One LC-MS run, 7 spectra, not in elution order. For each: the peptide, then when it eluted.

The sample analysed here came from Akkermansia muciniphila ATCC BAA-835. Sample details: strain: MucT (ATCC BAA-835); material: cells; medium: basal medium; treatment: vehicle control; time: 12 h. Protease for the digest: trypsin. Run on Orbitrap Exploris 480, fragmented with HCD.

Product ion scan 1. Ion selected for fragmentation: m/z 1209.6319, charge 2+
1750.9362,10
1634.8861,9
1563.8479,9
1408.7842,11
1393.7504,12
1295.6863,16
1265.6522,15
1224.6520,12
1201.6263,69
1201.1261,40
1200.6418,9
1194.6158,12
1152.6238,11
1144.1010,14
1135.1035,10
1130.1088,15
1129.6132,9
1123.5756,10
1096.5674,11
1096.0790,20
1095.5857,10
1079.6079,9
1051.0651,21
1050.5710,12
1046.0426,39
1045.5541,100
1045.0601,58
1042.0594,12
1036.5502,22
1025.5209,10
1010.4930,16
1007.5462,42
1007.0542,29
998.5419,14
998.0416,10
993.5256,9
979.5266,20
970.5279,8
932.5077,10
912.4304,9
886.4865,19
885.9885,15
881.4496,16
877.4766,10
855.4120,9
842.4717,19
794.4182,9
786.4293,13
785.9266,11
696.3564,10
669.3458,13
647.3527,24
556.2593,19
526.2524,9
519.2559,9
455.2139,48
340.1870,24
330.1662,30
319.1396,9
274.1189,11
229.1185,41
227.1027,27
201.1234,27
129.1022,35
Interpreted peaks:
319.1396	y2+ +WN
519.2559	y4+ +LS
647.3527	y5+ +K
794.4182	y6+ +F
881.4496	y7+ +S
1010.4930	y8+ +E
1123.5756	y9+ +I
1194.6158	y10+ +A
1265.6522	y11+ +A
1393.7504	y12+ +K
1563.8479	y14+ +GL
1634.8861	y15+ +A
1045.0601	y19++
1095.5857	y20++ +T
229.1185	b2+ +DL
330.1662	b3+ +T
556.2593	b5+ +PE
669.3458	b6+ +I
855.4120	b8+ +DA
912.4304	b9+ +G
1025.5209	b10+ +L
1224.6520	b12+ +KA
1295.6863	b13+ +A
1408.7842	b14+ +I
1007.0542	b19++
1050.5710	b20++ +S
1036.5502	y19-NH3++
998.0416	b19-H2O++
998.5419	b19-NH3++
1042.0594	b20-NH3++
1135.1035	b21-NH3++
201.1234	a2+
1200.6418	precursor-H2O++
1201.1261	precursor-NH3++
227.1027	int. PE
274.1189	int. SW
340.1870	int. PEI
455.2139	int. PEID
526.2524	int. PEIDA
1045.5541	y19++ 13C
1051.0651	b20++ 13C
1096.0790	y20++ 13C
1201.6263	precursor-NH3++ 13C
Match: DLTPEIDAGLKAAIESFKLSWN
Posterior probability: 99%
Elution time: 56.4 minutes

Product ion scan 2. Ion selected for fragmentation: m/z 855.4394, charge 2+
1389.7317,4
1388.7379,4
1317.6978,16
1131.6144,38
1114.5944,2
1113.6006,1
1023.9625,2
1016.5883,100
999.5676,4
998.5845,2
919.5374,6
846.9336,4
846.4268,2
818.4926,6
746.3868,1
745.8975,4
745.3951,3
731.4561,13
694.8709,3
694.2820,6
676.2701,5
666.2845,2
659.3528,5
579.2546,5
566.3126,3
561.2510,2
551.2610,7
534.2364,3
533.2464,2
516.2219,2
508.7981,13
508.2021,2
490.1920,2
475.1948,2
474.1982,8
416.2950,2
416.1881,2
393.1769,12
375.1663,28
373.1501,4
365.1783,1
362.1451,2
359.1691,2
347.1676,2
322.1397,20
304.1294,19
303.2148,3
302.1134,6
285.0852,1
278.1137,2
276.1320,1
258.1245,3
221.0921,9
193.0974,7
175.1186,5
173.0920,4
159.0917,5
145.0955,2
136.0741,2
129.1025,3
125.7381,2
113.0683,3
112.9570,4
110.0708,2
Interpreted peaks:
175.1186	y1+ +R
303.2148	y2+ +K
416.2950	y3+ +I
731.4561	y6+ +PAF
818.4926	y7+ +S
919.5374	y8+ +T
1016.5883	y9+ +P
508.7981	y9++
1131.6144	y10+ +D
566.3126	y10++
1317.6978	y11+ +W
659.3528	y11++
1388.7379	y12+ +A
694.8709	y12++
745.3951	y13++ +T
221.0921	b2+ +GY
322.1397	b3+ +T
393.1769	b4+ +A
579.2546	b5+ +W
694.2820	b6+ +D
998.5845	y9-H2O+
999.5676	y9-NH3+
1113.6006	y10-H2O+
1114.5944	y10-NH3+
304.1294	b3-H2O+
375.1663	b4-H2O+
561.2510	b5-H2O+
676.2701	b6-H2O+
193.0974	a2+
551.2610	a5+
666.2845	a6+
846.4268	precursor-H2O++
145.0955	int. TA-CO
173.0920	int. TA
258.1245	int. AW
302.1134	int. WD
359.1691	int. TAW
373.1501	int. AWD
474.1982	int. TAWD
136.0741	imm Y
159.0917	imm W
745.8975	y13++ 13C
846.9336	precursor-H2O++ 13C
1389.7317	y12+ 13C
Match: GYTAWDPTSPAFIKR
Posterior probability: 99%
Elution time: 29.7 minutes

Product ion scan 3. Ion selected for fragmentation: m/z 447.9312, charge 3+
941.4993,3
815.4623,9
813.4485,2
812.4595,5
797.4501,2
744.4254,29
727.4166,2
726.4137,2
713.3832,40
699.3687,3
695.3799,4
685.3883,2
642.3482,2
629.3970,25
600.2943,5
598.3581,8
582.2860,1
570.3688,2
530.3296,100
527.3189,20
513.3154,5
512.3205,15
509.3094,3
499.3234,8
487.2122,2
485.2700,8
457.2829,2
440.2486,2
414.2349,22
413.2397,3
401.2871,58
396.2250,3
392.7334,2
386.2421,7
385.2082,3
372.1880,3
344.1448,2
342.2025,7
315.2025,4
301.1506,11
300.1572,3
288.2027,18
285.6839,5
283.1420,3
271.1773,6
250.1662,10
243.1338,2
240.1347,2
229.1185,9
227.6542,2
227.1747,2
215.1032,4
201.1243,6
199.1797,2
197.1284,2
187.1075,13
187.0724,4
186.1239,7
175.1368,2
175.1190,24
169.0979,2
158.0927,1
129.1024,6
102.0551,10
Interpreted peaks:
175.1190	y1+ +R
288.2027	y2+ +L
401.2871	y3+ +L
530.3296	y4+ +E
629.3970	y5+ +V
315.2025	y5++
744.4254	y6+ +D
815.4623	y7+ +A
186.1239	b2+ +GK
301.1506	b3+ +D
414.2349	b4+ +I
527.3189	b5+ +L
598.3581	b6+ +A
713.3832	b7+ +D
812.4595	b8+ +V
941.4993	b9+ +E
158.0927	y1-NH3+
271.1773	y2-NH3+
512.3205	y4-H2O+
726.4137	y6-H2O+
797.4501	y7-H2O+
169.0979	b2-NH3+
283.1420	b3-H2O+
396.2250	b4-H2O+
509.3094	b5-H2O+
386.2421	a4+
499.3234	a5+
685.3883	a7+
187.0724	int. AD
187.1075	int. DV-CO
199.1797	int. IL-CO
201.1243	int. DI-CO
215.1032	int. DV
227.1747	int. IL
229.1185	int. DI
243.1338	int. EL
300.1572	int. LAD
342.2025	int. DIL
344.1448	int. DVE
413.2397	int. DILA
102.0551	imm E
Match: GKDILADVELLR
Posterior probability: 99%
Elution time: 35.0 minutes

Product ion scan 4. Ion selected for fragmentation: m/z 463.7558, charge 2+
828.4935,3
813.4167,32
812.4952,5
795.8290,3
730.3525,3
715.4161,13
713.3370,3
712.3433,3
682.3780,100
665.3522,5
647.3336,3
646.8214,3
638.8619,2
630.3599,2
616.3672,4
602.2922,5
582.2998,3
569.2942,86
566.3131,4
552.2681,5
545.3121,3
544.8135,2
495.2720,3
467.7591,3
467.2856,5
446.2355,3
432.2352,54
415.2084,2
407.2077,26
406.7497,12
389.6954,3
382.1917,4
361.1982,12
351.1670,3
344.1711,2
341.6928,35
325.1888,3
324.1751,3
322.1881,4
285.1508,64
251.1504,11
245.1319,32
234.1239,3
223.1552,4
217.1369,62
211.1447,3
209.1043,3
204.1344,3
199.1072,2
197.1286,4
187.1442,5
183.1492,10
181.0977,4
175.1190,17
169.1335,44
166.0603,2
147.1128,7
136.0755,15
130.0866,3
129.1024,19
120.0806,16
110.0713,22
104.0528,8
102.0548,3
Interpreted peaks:
175.1190	y1+ +R
361.1982	y2+ +W
432.2352	y3+ +A
569.2942	y4+ +H
285.1508	y4++
682.3780	y5+ +L
341.6928	y5++
813.4167	y6+ +M
245.1319	b2+ +LM
495.2720	b4+ +LH
566.3131	b5+ +A
344.1711	y2-NH3+
415.2084	y3-NH3+
552.2681	y4-NH3+
665.3522	y5-NH3+
217.1369	a2+
209.1043	int. HA
223.1552	int. LH-CO
251.1504	int. LH
322.1881	int. LHA
382.1917	int. MLH
104.0528	imm M
110.0713	imm H
Match: LMLHAWR
Posterior probability: 99%
Elution time: 23.5 minutes

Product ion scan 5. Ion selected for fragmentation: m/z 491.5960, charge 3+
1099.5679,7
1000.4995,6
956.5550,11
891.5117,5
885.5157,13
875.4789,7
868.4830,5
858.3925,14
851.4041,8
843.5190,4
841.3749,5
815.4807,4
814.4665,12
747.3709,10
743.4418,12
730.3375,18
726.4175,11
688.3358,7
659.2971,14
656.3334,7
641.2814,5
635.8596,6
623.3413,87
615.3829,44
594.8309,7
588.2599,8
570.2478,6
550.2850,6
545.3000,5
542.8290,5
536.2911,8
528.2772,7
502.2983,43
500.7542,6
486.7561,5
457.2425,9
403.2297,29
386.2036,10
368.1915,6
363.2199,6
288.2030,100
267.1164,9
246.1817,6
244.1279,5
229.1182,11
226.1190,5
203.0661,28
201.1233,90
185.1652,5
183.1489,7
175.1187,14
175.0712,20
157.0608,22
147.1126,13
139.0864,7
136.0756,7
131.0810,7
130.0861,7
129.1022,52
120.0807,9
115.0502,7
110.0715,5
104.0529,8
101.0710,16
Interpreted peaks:
175.1187	y1+ +R
288.2030	y2+ +I
403.2297	y3+ +D
502.2983	y4+ +V
615.3829	y5+ +L
743.4418	y6+ +Q
885.5157	y8+ +AA
956.5550	y9+ +A
542.8290	y10++ +K
635.8596	y12++ +AD
203.0661	b2+ +SD
588.2599	b6+
659.2971	b7+ +A
730.3375	b8+ +A
858.3925	b9+ +Q
386.2036	y3-NH3+
726.4175	y6-NH3+
363.2199	y6-H2O++
868.4830	y8-NH3+
570.2478	b6-H2O+
841.3749	b9-NH3+
175.0712	a2+
201.1233	int. DI-CO
229.1182	int. DI
244.1279	int. DK
101.0710	imm Q
Match: SDADKAAAQLVDIR
Posterior probability: 99%
Elution time: 25.2 minutes

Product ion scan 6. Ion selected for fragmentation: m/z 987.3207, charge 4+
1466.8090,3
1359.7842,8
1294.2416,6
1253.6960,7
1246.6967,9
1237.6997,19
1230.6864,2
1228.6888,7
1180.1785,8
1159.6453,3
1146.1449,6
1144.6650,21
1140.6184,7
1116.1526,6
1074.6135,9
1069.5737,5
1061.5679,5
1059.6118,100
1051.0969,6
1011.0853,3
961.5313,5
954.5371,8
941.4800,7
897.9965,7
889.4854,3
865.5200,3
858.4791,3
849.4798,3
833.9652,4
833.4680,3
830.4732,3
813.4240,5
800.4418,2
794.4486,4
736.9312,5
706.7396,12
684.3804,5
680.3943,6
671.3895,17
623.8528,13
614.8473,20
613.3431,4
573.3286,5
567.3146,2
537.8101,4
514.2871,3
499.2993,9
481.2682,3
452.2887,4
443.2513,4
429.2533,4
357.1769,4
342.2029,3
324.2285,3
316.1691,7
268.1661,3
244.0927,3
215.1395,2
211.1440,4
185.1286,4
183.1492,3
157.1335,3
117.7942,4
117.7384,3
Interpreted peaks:
499.2993	y4+
613.3431	y5+ +N
684.3804	y6+ +A
813.4240	y7+ +E
941.4800	y8+ +Q
1069.5737	y9+ +K
1140.6184	y10+ +A
1253.6960	y11+ +L
1466.8090	y13+ +NV
833.9652	y15++ +SL
897.9965	y16++ +Q
954.5371	y17++ +L
1011.0853	y18++ +L
1059.6118	y19++ +P
706.7396	y19+++
1116.1526	y20++ +L
1144.6650	y21++ +G
1180.1785	y22++ +A
1237.6997	y23++ +D
1294.2416	y24++ +I
185.1286	b2+ +AL
316.1691	b3+ +M
429.2533	b4+ +I
833.4680	b7+ +FTR
961.5313	b8+ +Q
481.2682	b8++
1074.6135	b9+ +L
537.8101	b9++
573.3286	b10++ +A
1246.6967	b11+ +T
623.8528	b11++
1359.7842	b12+ +L
680.3943	b12++
736.9312	b13++ +I
794.4486	b14++ +D
858.4791	b16++ +AG
889.4854	y16-NH3++
1051.0969	y19-NH3++
1228.6888	b11-H2O+
614.8473	b11-H2O++
671.3895	b12-H2O++
849.4798	b16-H2O++
157.1335	a2+
183.1492	int. LP-CO
211.1440	int. LP
215.1395	int. TL
244.0927	int. DAG
268.1661	int. GLP
324.2285	int. LPL
342.2029	int. LID
357.1769	int. IDAG
443.2513	int. TLID
452.2887	int. PLLQ
Match: ALMIFTRQLATLIDAGLPLLQSLNVLAKQEANPNLR
Posterior probability: 90%
Elution time: 56.7 minutes

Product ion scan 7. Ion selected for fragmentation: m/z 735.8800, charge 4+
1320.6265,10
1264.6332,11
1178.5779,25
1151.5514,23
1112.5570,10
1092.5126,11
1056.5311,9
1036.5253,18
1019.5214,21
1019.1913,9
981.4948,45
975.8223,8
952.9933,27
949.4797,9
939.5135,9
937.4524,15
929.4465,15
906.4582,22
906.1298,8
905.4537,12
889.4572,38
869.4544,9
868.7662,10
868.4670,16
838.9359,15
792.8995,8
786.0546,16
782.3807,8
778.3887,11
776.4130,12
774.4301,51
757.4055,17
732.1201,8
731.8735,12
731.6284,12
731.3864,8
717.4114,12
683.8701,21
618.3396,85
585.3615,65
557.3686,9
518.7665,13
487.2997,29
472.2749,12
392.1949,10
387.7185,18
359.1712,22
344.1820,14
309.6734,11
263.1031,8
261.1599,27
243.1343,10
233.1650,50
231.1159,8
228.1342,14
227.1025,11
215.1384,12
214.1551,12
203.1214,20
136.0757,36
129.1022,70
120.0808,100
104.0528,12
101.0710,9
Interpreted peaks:
487.2997	y4+
618.3396	y5+ +M
309.6734	y5++
717.4114	y6+ +V
774.4301	y7+ +G
387.7185	y7++
889.4572	y8+ +D
1036.5253	y9+ +F
518.7665	y9++
1151.5514	y10+ +D
1264.6332	y11+ +L
937.4524	y16++
1178.5779	y21++
786.0546	y21+++
472.2749	b4+
585.3615	b5+ +I
939.5135	b9+
683.8701	b13++
757.4055	b14++ +F
838.9359	b15++ +Y
952.9933	b17++ +LD
1112.5570	b20++ +FDG
129.1022	y1-H2O+
557.3686	a5+
731.6284	precursor-NH3++++
203.1214	int. VM-CO
215.1384	int. TL
231.1159	int. VM
243.1343	int. LE
263.1031	int. DF
344.1820	int. TLE
101.0710	imm Q
104.0528	imm M
120.0808	imm F
136.0757	imm Y
731.8735	precursor-NH3++++ 13C
732.1201	precursor-NH3++++ 13C2
Match: KTLEIPADAKGNQFYLDFDGVMSRPK
Posterior probability: 99%
Elution time: 33.1 minutes